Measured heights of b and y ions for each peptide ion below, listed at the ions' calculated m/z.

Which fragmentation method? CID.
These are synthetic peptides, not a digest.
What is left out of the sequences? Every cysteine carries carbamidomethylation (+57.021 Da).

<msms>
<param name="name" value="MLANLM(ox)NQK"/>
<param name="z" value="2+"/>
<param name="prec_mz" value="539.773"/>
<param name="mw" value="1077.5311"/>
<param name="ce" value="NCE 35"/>
<mass>245.132 275.171 316.169 325.171 382.192 389.214 417.711 430.212 474.253 536.250 543.296 649.334 690.331 763.377 804.374 834.414 932.433 947.498</mass>
<relInt>23 2 13 1 1 16 14 9 13 1 1 20 7 35 3 100 6 9</relInt>
<assignment>"b2" "y2" "b3" "y5^2" "y6^2" "y3" "y7^2" "b4" "y8^2" "y4" "b5" "y5" "b6" "y6" "b7" "y7" "b8" "y8"</assignment>
</msms>

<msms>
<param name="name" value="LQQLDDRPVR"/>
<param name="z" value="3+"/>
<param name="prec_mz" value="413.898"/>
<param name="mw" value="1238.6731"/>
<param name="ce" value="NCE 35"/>
<mass>175.119 186.124 242.150 264.174 274.187 321.688 370.208 371.240 379.201 435.227 435.743 483.293 499.773 527.341 563.802 598.320 642.368 713.346 757.395</mass>
<relInt>1 1 11 5 1 56 5 1 3 1 10 1 100 1 12 9 1 1 1</relInt>
<assignment>"y1" "y3^2" "b2" "y4^2" "y2" "y5^2" "b3" "y3" "y6^2" "b7^2" "y7^2" "b4" "y8^2" "y4" "y9^2" "b5" "y5" "b6" "y6"</assignment>
</msms>

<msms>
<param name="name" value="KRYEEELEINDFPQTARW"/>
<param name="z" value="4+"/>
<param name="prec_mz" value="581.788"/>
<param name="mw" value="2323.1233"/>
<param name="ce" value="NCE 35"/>
<mass>181.103 205.097 216.621 224.637 236.122 267.145 316.831 331.174 353.680 361.198 379.701 397.540 418.201 432.235 435.554 448.267 453.235 473.897 510.749 522.919 533.283 539.264 555.270 567.770 577.309 595.806 597.956 624.312 631.639 652.828 655.318 661.342 688.833 707.352 710.341 732.683 758.394 783.875 832.402 835.394 896.431 905.463 938.939 946.955 948.479 982.473 1020.471 1020.490 1060.524 1077.521 1098.521 1190.605 1304.648</mass>
<relInt>1 1 1 1 1 1 1 1 1 1 40 1 1 4 1 1 2 8 1 5 7 3 3 1 1 2 2 1 5 4 1 6 1 15 68 1 22 100 1 1 2 1 1 1 1 1 1 1 1 1 1 1 1</relInt>
<assignment>"y2^2" "y1" "y3^2" "b3^2" "b5^3" "y4^2" "b7^3" "y5^2" "b5^2" "y2" "y6^2" "b9^3" "b6^2" "y3" "b10^3" "b3" "y7^2" "b11^3" "y8^2" "b12^3" "y4" "b8^2" "b13^3" "y9^2" "b4" "b9^2" "b14^3" "y10^2" "b15^3" "b10^2" "b16^3" "y5" "y11^2" "b17^3" "b11^2" "y17^3" "y6" "b12^2" "b13^2" "b6" "b14^2" "y7" "y15^2" "b15^2" "b7" "b16^2" "y16^2" "y8" "b17^2" "b8" "y17^2" "b9" "b10"</assignment>
</msms>

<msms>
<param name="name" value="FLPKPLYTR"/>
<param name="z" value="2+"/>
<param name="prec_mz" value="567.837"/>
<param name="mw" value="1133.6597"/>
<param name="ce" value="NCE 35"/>
<mass>175.119 261.160 276.167 292.184 325.187 358.213 389.235 430.257 437.761 439.230 486.307 494.303 552.314 583.360 649.367 696.444 777.462 859.508 874.515 960.555 987.599</mass>
<relInt>3 5 1 1 3 1 2 1 100 3 1 7 2 1 80 1 4 1 42 5 2</relInt>
<assignment>"y1" "b2" "y2" "b5^2" "y5^2" "b3" "y6^2" "b7^2" "y7^2" "y3" "b4" "y8^2" "y4" "b5" "y5" "b6" "y6" "b7" "y7" "b8" "y8"</assignment>
</msms>

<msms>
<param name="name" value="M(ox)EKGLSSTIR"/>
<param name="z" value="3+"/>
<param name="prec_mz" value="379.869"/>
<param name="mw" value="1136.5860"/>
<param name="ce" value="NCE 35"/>
<mass>144.605 175.119 195.129 203.094 238.645 277.085 282.161 288.147 288.203 331.663 338.703 375.179 389.251 405.180 425.702 431.261 462.202 476.283 482.244 495.783 563.315 575.286 662.318 676.399 733.420 749.350 850.398 861.515</mass>
<relInt>1 13 7 1 23 8 41 58 58 100 3 1 59 2 6 16 7 82 2 18 37 57 16 1 1 2 1 1</relInt>
<assignment>"y2^2" "y1" "y3^2" "b3^2" "y4^2" "b2" "y5^2" "b5^2" "y2" "b6^2" "y6^2" "b7^2" "y3" "b3" "b8^2" "y8^2" "b4" "y4" "b9^2" "y9^2" "y5" "b5" "b6" "y6" "y7" "b7" "b8" "y8"</assignment>
</msms>

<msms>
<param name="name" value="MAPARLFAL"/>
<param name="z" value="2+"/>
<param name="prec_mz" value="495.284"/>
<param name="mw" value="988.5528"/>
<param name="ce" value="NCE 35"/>
<mass>203.085 203.139 300.138 310.200 320.684 350.207 371.175 394.218 394.245 429.736 429.763 463.292 527.276 619.393 640.360 690.430 787.428 787.482 858.465 858.520</mass>
<relInt>7 7 1 1 1 1 1 100 100 13 13 1 1 1 1 1 23 23 3 3</relInt>
<assignment>"b2" "y2" "b3" "y5^2" "b6^2" "y3" "b4" "b7^2" "y7^2" "b8^2" "y8^2" "y4" "b5" "y5" "b6" "y6" "b7" "y7" "b8" "y8"</assignment>
</msms>

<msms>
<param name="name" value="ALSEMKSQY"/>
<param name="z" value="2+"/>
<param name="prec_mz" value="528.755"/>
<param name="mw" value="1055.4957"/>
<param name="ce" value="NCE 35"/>
<mass>182.081 185.128 272.160 310.140 393.179 397.172 401.203 436.695 438.218 493.237 532.244 656.307 660.339 747.371 785.350 872.382 875.429 985.466</mass>
<relInt>18 21 7 2 1 7 7 22 14 4 1 28 6 4 15 100 63 1</relInt>
<assignment>"y1" "b2" "b3" "y2" "y6^2" "y3" "b4" "y7^2" "b8^2" "y8^2" "b5" "y5" "b6" "b7" "y6" "y7" "b8" "y8"</assignment>
</msms>

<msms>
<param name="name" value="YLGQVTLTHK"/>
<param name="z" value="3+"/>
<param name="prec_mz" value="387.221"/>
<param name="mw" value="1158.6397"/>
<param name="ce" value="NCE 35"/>
<mass>147.113 193.113 277.155 284.172 300.179 334.176 349.713 413.743 442.253 462.235 498.795 507.274 561.303 599.351 662.351 698.420 775.435 876.483</mass>
<relInt>1 1 11 1 1 1 1 1 100 1 16 1 1 3 1 2 1 1</relInt>
<assignment>"y1" "y3^2" "b2" "y2" "y5^2" "b3" "y6^2" "y7^2" "y8^2" "b4" "y9^2" "b9^2" "b5" "y5" "b6" "y6" "b7" "b8"</assignment>
</msms>

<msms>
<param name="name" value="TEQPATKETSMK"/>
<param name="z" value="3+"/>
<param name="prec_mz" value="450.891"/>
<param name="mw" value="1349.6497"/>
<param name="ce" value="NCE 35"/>
<mass>147.113 183.096 231.098 233.620 278.153 298.141 359.156 362.189 365.185 378.698 412.713 443.219 456.209 466.233 496.758 527.246 537.259 560.787 595.276 602.779 625.308 628.294 723.371 756.389 824.418 885.431 895.455 986.479 992.508 1073.511</mass>
<relInt>1 1 50 1 1 1 6 6 2 1 4 1 1 5 79 2 1 100 8 2 66 2 2 1 2 1 1 1 1 1</relInt>
<assignment>"y1" "y3^2" "b2" "y4^2" "y2" "y5^2" "b3" "y6^2" "y3" "b7^2" "y7^2" "b8^2" "b4" "y4" "y9^2" "b5" "b10^2" "y10^2" "y5" "b11^2" "y11^2" "b6" "y6" "b7" "y7" "b8" "y8" "b9" "y9" "b10"</assignment>
</msms>

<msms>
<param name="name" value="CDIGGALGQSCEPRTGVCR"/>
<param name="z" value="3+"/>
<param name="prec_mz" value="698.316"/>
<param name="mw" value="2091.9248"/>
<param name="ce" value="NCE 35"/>
<mass>217.613 246.123 276.065 335.150 389.149 423.224 434.218 446.170 487.745 491.239 503.192 567.761 574.229 592.287 611.277 675.306 687.313 703.817 744.334 748.388 751.330 760.359 795.877 801.854 824.388 830.364 845.441 852.899 872.393 879.898 909.441 959.425 959.914 966.954 974.484 1119.456 1134.514 1221.546 1248.498 1345.551 1406.626 1501.652</mass>
<relInt>1 1 10 1 13 9 1 4 2 1 2 4 6 3 8 13 13 4 3 2 2 37 7 1 29 2 3 100 2 1 35 1 1 2 3 1 1 1 1 1 1 1</relInt>
<assignment>"y3^2" "y4^2" "b2" "y2" "b3" "y7^2" "y3" "b4" "y8^2" "y4" "b5" "y9^2" "b6" "y5" "y10^2" "y11^2" "b7" "y12^2" "b8" "y6" "b14^2" "y13^2" "y14^2" "b15^2" "y15^2" "b16^2" "y7" "y16^2" "b9" "b17^2" "y17^2" "b10" "b18^2" "y18^2" "y8" "b11" "y9" "y10" "b12" "b13" "y12" "b14"</assignment>
</msms>

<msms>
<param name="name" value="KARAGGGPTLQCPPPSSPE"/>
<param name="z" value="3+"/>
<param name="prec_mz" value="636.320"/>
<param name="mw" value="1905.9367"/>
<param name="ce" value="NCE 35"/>
<mass>200.139 242.653 245.113 271.164 299.675 332.145 348.201 356.240 398.725 419.177 427.278 455.267 484.299 516.230 519.296 541.320 598.342 599.311 613.283 647.838 695.395 696.364 710.336 744.891 788.407 796.442 831.923 854.410 870.366 880.449 889.928 909.526 998.425 1037.585 1111.509 1197.616 1212.557 1488.774</mass>
<relInt>1 1 15 1 1 2 1 1 1 1 1 1 1 1 3 1 1 9 1 1 1 1 3 1 11 1 100 1 1 1 3 1 1 1 1 1 1 1</relInt>
<assignment>"b2" "b5^2" "y2" "b6^2" "b7^2" "y3" "b8^2" "b3" "b9^2" "y4" "b4" "b10^2" "b5" "y5" "b11^2" "b6" "b7" "b12^2" "y6" "b13^2" "b8" "b14^2" "y7" "b15^2" "b16^2" "b9" "b17^2" "y17^2" "y8" "b18^2" "y18^2" "b10" "y9" "b11" "y10" "b12" "y11" "b15"</assignment>
</msms>

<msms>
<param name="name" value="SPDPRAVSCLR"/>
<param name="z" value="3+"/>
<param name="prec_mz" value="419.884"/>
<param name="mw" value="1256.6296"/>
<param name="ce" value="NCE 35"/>
<mass>144.605 175.119 185.092 268.136 277.140 288.203 300.119 312.659 317.671 353.189 362.193 397.172 405.709 448.234 479.766 485.724 535.266 537.280 542.266 553.273 585.806 624.310 634.334 705.371 723.378 958.525</mass>
<relInt>1 1 3 1 1 1 22 1 1 1 3 1 2 1 100 1 2 14 1 1 4 1 1 1 1 1</relInt>
<assignment>"y2^2" "y1" "b2" "y4^2" "b5^2" "y2" "b3" "b6^2" "y5^2" "y6^2" "b7^2" "b4" "b8^2" "y3" "y8^2" "b9^2" "y4" "y9^2" "b10^2" "b5" "y10^2" "b6" "y5" "y6" "b7" "y8"</assignment>
</msms>

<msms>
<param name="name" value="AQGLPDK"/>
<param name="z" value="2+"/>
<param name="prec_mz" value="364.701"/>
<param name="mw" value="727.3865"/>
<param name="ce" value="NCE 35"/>
<mass>147.113 200.103 257.124 262.140 265.153 329.182 359.193 370.208 467.261 472.277 529.298 582.288 657.357</mass>
<relInt>2 40 4 1 1 10 18 1 1 3 100 2 1</relInt>
<assignment>"y1" "b2" "b3" "y2" "y5^2" "y6^2" "y3" "b4" "b5" "y4" "y5" "b6" "y6"</assignment>
</msms>

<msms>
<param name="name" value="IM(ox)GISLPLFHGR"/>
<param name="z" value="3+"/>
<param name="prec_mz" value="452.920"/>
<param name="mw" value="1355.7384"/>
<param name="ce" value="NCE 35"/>
<mass>175.119 185.103 232.140 258.638 261.127 315.180 318.148 363.706 369.199 420.248 463.764 516.268 518.264 520.306 548.817 563.310 622.334 629.352 631.348 726.405 728.401 839.489 841.485 926.521 988.554 1096.626</mass>
<relInt>1 2 3 4 7 1 3 40 9 8 11 17 3 4 100 2 28 5 11 20 3 1 2 2 1 1</relInt>
<assignment>"y1" "y3^2" "y2" "y4^2" "b2" "y5^2" "b3" "y6^2" "y3" "y7^2" "y8^2" "y4" "b5" "y9^2" "y10^2" "b10^2" "y11^2" "y5" "b6" "y6" "b7" "y7" "b8" "y8" "b9" "y10"</assignment>
</msms>